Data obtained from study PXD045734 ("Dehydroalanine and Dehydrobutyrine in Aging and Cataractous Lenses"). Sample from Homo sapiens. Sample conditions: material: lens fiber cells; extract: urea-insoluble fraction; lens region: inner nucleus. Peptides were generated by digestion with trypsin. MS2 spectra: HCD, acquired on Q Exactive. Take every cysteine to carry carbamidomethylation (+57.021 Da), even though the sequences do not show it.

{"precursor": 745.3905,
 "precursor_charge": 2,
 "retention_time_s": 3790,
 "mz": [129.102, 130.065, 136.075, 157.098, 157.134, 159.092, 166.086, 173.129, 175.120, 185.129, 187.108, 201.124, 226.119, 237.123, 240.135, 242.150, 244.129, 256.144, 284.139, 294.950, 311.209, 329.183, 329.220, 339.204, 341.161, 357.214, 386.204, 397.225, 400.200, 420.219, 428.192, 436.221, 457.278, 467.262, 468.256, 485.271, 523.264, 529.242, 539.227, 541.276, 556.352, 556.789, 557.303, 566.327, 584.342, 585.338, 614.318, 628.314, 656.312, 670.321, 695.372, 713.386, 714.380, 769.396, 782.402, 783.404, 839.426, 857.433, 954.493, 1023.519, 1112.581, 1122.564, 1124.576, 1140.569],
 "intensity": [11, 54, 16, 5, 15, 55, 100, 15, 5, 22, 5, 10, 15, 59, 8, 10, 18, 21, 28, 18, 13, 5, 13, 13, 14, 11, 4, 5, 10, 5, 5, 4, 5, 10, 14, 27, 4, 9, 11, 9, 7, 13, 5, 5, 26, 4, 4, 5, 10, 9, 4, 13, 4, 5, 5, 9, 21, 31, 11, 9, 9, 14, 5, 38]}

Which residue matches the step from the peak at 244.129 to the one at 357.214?
Taking the difference yields 113.085, in agreement with leucine or isoleucine (L/I), residue mass 113.084.

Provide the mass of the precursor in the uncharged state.
It is 1488.766 Da, since (m/z − 1.00728) × 2 gives that value.

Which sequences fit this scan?
VGSIQVESGPWLAF, very high

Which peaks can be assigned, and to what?
166.086 y1, 237.123 y2, 157.098 b2, 244.129 b3, 357.214 b4, 485.271 b5, 584.342 b6, 713.386 b7, 857.433 b9, 954.493 b10, 1140.569 b11, 226.119 b3-H2O, 339.204 b4-H2O, 467.262 b5-H2O, 566.327 b6-H2O, 695.372 b7-H2O, 782.402 b8-H2O, 839.426 b9-H2O, 1122.564 b11-H2O, 129.102 a2, 329.220 a4, 457.278 a5, 1112.581 a11, 157.134 int. LA-CO, 173.129 int. SI-CO, 185.129 int. LA, 201.124 int. SI, 242.150 int. IQ, 256.144 int. PW-CO, 284.139 int. PW, 329.183 int. SIQ, 341.161 int. GPW, 386.204 int. GSIQ, 397.225 int. PWL, 428.192 int. SGPW, 159.092 imm. W

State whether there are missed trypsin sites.
No.